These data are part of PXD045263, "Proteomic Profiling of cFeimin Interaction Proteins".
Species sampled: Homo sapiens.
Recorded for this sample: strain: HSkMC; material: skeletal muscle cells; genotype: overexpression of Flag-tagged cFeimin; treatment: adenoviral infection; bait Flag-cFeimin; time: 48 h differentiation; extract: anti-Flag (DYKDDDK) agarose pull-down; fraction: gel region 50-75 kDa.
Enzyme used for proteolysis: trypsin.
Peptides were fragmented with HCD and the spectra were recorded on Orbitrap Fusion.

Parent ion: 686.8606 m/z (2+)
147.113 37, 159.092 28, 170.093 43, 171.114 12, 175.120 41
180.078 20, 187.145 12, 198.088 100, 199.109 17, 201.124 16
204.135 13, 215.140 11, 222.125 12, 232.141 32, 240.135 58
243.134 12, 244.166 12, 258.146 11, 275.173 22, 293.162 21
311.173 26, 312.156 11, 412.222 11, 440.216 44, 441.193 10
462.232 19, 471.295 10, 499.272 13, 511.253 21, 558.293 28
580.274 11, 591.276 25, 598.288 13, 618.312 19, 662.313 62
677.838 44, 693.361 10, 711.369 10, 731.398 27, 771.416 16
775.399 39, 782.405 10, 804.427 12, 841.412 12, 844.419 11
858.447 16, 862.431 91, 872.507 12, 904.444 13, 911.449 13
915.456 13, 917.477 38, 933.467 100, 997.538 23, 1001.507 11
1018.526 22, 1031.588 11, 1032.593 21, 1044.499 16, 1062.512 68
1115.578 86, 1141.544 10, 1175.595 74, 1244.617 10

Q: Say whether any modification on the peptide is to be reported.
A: No.

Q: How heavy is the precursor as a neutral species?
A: 1371.707 Da, calculated as (m/z − 1.00728) × 2.

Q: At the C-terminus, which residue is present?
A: R, arginine.

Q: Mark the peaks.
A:
ion	m/z
y1	175.120
y5	618.312
y6	731.398
y8	1018.526
y9	1115.578
y9++	558.293
y10	1244.617
b2	258.146
y8-NH3	1001.507
b2-H2O	240.135
imm(W)	159.092

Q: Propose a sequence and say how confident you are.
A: KEPWTIESQVR [0.98]

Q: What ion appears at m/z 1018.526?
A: That peak, m/z 1018.526, is y8: the last 8 residues (WTIESQVR), charge 1+.